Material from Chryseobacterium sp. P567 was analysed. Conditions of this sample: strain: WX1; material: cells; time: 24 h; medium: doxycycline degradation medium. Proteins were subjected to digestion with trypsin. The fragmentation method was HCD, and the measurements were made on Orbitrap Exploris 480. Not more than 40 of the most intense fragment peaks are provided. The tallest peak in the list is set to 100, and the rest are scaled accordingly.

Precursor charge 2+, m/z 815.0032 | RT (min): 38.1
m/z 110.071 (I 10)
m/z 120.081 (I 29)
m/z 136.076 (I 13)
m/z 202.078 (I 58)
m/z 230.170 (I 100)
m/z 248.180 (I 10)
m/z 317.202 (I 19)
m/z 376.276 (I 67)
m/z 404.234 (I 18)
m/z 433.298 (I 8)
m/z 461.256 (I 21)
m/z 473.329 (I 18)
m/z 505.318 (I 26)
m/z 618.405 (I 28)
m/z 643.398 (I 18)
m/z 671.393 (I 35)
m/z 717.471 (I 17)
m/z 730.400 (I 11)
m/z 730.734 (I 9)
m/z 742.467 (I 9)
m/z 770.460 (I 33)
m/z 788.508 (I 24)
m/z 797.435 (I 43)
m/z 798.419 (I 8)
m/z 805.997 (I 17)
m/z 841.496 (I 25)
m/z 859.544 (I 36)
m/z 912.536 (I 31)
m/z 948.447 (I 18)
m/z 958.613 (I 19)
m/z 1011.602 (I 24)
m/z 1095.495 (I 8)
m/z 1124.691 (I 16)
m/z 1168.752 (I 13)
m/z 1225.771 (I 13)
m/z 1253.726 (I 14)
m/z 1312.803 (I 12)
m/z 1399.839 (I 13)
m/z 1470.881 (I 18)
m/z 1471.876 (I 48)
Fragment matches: 376.276 (y1); 505.318 (y2); 618.405 (y3); 717.471 (y4); 788.508 (y5); 859.544 (y6); 958.613 (y7); 1168.752 (y9); 1225.771 (y10); 1312.803 (y11); 317.202 (b1); 404.234 (b2); 461.256 (b3); 671.393 (b5); 770.460 (b6); 841.496 (b7); 912.536 (b8); 1011.602 (b9); 1124.691 (b10); 1253.726 (b11); 643.398 (a5); 742.467 (a6); 805.997 (parent-18^2); 230.170 (whole tag)
Best match: (tmt)-SSGPIVAAVLEK(tmt) - 99%
Molecular formula: C68[13C]8H131N15[15N]2O21
Monoisotopic mass: 1627.9915 Da
Precursor mass error: +0.2 ppm
Matched intensity: 66%
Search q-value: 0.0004
Measured neutral mass: 1627.992 Da
Specificity: one end was not made by the enzyme